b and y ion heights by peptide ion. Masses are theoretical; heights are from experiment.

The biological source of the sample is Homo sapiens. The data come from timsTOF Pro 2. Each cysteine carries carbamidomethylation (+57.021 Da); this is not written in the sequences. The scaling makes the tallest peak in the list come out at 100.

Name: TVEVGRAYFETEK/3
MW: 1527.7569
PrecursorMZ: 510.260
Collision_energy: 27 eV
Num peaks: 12
327.161 42 y5(2+)
357.201 19 b7(2+)
377.203 44 y3
506.246 22 y4
550.772 39 y9(2+)
600.306 38 y10(2+)
653.314 26 y5
664.828 100 y11(2+)
714.362 33 y12(2+)
816.377 26 y6
876.457 10 b8
887.415 14 y7

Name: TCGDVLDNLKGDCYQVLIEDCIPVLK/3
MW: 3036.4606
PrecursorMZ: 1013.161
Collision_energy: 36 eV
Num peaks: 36
262.086 58 b2
359.265 33 y3
434.134 40 b4
456.318 100 y4
487.255 51 y8(2+)
533.202 31 b5
569.402 30 y5
646.286 49 b6
649.873 60 y11(2+)
729.433 29 y6
761.313 23 b7
795.434 47 y13(2+)
844.460 23 y7
870.372 59 b15(2+)
875.449 47 y14(2+)
919.906 84 b16(2+)
973.502 36 y8
976.448 38 b17(2+)
988.440 41 b9
1025.521 44 y17(2+)
1032.990 30 b18(2+)
1086.586 84 y9
1097.511 78 b19(2+)
1116.535 40 b10
1196.598 16 y20(2+)
1199.670 25 y10
1235.040 9 b21(2+)
1253.140 30 y21(2+)
1291.582 84 b22(2+)
1298.739 26 y11
1302.674 52 y22(2+)
1388.698 41 y24(2+)
1389.643 17 b24(2+)
1426.797 7 y12
1446.185 29 b25(2+)
1611.678 12 b14

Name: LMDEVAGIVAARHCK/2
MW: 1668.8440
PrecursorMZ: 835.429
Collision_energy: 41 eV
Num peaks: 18
245.132 100 b2
307.143 68 y2
444.202 37 y3
489.201 96 b4
588.270 53 b5
600.303 72 y4
659.307 66 b6
671.341 96 y5
716.328 58 b7
742.378 81 y6
829.412 91 b8
841.446 84 y7
928.481 50 b9
954.530 61 y8
1011.552 97 y9
1082.589 77 y10
1181.657 47 y11
1363.715 50 b13